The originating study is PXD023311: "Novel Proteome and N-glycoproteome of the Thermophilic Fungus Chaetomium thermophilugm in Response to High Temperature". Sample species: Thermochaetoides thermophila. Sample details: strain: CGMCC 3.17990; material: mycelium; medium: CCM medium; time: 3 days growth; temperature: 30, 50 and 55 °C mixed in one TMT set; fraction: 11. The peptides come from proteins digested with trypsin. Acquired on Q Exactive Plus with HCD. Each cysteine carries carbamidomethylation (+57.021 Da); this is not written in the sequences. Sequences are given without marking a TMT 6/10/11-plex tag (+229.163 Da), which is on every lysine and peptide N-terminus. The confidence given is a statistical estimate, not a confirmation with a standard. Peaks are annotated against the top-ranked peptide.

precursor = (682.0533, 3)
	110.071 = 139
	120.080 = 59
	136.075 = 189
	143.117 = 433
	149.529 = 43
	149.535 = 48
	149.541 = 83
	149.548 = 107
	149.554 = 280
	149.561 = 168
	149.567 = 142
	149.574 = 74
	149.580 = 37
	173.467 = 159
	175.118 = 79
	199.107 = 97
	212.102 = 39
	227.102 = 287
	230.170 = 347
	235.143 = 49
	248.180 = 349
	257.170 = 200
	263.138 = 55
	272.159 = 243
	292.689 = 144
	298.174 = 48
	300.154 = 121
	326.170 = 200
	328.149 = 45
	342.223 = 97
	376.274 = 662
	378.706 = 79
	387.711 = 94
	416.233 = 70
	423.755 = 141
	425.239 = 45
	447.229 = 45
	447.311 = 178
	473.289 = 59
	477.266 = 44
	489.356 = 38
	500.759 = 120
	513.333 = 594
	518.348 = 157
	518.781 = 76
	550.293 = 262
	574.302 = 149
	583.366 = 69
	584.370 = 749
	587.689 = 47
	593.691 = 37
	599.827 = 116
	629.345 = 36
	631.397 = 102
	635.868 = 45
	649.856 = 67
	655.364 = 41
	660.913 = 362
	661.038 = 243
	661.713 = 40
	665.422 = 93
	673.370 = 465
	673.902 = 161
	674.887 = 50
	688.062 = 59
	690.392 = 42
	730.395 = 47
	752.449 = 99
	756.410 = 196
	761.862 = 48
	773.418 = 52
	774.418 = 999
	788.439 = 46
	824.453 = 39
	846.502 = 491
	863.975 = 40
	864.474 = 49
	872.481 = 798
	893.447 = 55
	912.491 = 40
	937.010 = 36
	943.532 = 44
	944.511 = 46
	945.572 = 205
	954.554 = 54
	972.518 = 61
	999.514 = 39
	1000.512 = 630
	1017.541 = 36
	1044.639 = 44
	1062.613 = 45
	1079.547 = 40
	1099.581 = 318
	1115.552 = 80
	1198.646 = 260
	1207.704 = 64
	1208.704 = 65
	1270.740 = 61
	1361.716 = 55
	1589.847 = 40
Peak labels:
H immonium	110.071
Y immonium	136.075
int. TP	199.107
int. PE	227.102
cleaved tag	230.170
int. VY-CO	235.143
y_2++	257.170
int. VY	263.138
y_3++	292.689
int. VTP	298.174
int. PEV	326.170
int. TPE	328.149
y_4++	342.223
y_1	376.274
b_2	416.233
y_5++	423.755
int. PEVV	425.239
y_6++	473.289
y_2	513.333
b_4	574.302
y_3	584.370
y_9++	635.868
b_5-H2O	655.364
b_5	673.370
b_6-H2O	756.410
b_6	774.418
y_5	846.502
y_14++	872.481
y_6	945.572
a_8	972.518
b_8	1000.512
y_7	1044.639
b_9	1099.581
b_10	1198.646
y_9	1270.740
b_11	1361.716
Peptide call: ADGTVTPEVVYVAHK (almost certain)
Mods: only the fixed ones
Chemical formula: C87[13C]8H152N20[15N]2O27
Error: -1.3 ppm
Bonds covered: 12 of 14
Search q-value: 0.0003
Protein: Histidine biosynthesis trifunctional protein (CTHT_0060690, G0SF38)
Protein positions: 594-608
Taxon: Chaetomium thermophilum
Measured neutral mass: 2043.138 Da